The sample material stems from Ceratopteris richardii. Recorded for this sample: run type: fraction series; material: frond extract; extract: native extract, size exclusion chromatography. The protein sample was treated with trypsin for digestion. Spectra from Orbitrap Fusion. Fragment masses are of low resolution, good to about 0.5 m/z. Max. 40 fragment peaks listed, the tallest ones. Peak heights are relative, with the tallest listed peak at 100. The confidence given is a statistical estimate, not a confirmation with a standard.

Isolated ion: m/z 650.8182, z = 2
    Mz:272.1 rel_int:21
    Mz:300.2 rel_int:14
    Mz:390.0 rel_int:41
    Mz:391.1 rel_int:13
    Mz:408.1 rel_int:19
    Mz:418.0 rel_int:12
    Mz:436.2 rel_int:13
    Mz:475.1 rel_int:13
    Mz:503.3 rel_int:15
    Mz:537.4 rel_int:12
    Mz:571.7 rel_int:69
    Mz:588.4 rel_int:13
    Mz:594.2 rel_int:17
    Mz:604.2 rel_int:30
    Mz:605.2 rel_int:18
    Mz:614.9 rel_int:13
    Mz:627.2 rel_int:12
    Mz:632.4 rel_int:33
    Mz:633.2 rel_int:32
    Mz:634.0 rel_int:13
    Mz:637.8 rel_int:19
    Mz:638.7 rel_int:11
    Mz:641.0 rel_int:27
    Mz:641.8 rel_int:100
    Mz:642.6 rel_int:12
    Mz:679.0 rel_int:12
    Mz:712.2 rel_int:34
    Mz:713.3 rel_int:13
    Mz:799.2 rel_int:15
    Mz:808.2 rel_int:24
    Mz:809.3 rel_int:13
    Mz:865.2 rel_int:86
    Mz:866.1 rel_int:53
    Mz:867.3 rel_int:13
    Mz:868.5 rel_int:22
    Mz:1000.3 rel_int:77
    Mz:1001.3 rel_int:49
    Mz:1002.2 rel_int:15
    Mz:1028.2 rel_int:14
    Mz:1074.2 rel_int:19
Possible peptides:
1. SAGGYGGFTITNR, firm
Molecular formula: C56H85N17O19
Calculated monoisotopic mass: 1299.6208 Da
Error: +0.8 ppm
Matched intensity: 46%
Species: Ceratopteris richardii
Precursor neutral mass: 1299.622 Da
Stretches of unproven order: S1-A2, G7-F8, T9-I10, T11-R13
Peak labels:
    Mz:272.1 rel_int:21 label:unknown
    Mz:300.2 rel_int:14 label:unknown
    Mz:390.0 rel_int:41 label:y3
    Mz:391.1 rel_int:13 label:y3 isotope
    Mz:408.1 rel_int:19 label:unknown
    Mz:418.0 rel_int:12 label:b5-H2O
    Mz:436.2 rel_int:13 label:b5
    Mz:475.1 rel_int:13 label:b6-H2O
    Mz:503.3 rel_int:15 label:unknown
    Mz:537.4 rel_int:12 label:unknown
    Mz:571.7 rel_int:69 label:y11++
    Mz:588.4 rel_int:13 label:unknown
    Mz:594.2 rel_int:17 label:unknown
    Mz:604.2 rel_int:30 label:y5
    Mz:605.2 rel_int:18 label:unknown
    Mz:614.9 rel_int:13 label:unknown
    Mz:627.2 rel_int:12 label:unknown
    Mz:632.4 rel_int:33 label:unknown
    Mz:633.2 rel_int:32 label:unknown
    Mz:634.0 rel_int:13 label:unknown
    Mz:637.8 rel_int:19 label:unknown
    Mz:638.7 rel_int:11 label:unknown
    Mz:641.0 rel_int:27 label:unknown
    Mz:641.8 rel_int:100 label:parent-H2O++
    Mz:642.6 rel_int:12 label:unknown
    Mz:679.0 rel_int:12 label:unknown
    Mz:712.2 rel_int:34 label:unknown
    Mz:713.3 rel_int:13 label:unknown
    Mz:799.2 rel_int:15 label:unknown
    Mz:808.2 rel_int:24 label:y7
    Mz:809.3 rel_int:13 label:y7 isotope
    Mz:865.2 rel_int:86 label:y8
    Mz:866.1 rel_int:53 label:y8 isotope
    Mz:867.3 rel_int:13 label:unknown
    Mz:868.5 rel_int:22 label:unknown
    Mz:1000.3 rel_int:77 label:unknown
    Mz:1001.3 rel_int:49 label:unknown
    Mz:1002.2 rel_int:15 label:unknown
    Mz:1028.2 rel_int:14 label:y9
    Mz:1074.2 rel_int:19 label:unknown